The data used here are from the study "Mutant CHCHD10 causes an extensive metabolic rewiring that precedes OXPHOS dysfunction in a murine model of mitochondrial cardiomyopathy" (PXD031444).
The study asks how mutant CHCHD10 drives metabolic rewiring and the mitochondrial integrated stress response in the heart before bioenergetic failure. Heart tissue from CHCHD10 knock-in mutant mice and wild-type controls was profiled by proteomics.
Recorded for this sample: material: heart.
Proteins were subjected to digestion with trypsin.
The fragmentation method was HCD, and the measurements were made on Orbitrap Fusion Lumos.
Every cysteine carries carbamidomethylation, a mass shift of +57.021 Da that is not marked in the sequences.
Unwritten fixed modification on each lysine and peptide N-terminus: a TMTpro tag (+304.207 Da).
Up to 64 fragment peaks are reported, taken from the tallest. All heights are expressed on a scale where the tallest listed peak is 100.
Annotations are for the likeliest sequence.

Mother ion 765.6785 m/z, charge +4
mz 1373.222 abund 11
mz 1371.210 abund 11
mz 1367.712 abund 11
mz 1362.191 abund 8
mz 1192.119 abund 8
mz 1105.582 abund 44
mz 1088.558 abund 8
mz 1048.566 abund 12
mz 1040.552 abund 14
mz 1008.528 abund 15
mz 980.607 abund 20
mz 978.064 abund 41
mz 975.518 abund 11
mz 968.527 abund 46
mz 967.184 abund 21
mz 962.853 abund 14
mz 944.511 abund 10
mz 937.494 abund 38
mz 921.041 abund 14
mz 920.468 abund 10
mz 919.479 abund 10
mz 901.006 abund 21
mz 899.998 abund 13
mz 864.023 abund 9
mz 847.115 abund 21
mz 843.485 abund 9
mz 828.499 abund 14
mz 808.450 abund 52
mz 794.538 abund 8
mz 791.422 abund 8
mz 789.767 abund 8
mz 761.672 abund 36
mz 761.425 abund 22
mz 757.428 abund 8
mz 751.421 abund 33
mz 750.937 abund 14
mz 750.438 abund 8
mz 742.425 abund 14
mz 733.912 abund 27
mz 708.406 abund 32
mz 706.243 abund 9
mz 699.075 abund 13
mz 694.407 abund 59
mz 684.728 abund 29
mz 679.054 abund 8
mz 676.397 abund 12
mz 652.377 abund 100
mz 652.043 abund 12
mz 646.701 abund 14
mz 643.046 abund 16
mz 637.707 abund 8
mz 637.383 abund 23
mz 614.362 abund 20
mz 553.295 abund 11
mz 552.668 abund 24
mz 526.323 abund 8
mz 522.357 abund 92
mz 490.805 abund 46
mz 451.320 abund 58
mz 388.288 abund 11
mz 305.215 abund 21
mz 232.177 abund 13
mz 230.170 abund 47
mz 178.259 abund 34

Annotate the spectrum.
451.320: y1 | 522.357: y2 | 637.383: y3 | 694.407: y4 | 808.450: y5 | 937.494: y6 | 1008.528: y7 | 1105.582: y8 | 553.295: y8++ | 1040.552: y15++ | 794.538: b2 | 980.607: b4 | 490.805: b4++ | 526.323: b5++ | 828.499: b8++ | 552.668: b8+++ | 864.023: b9++ | 921.041: b10++ | 614.362: b10+++ | 978.064: b11++ | 652.377: b11+++ | 684.728: b12+++ | 708.406: b13+++ | 751.421: b14+++ | 676.397: y4-H2O | 791.422: y5-NH3 | 919.479: y6-H2O | 920.468: y6-NH3 | 1088.558: y8-NH3 | 761.425: parent-NH3++++ | 305.215: tag ion | 761.672: parent-NH3++++ 13C

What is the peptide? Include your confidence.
{"GKADAGKDANNPAENGDAK": "98%"}

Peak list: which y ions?
y1, y2, y3, y4, y5, y6, y7, y8 and y15.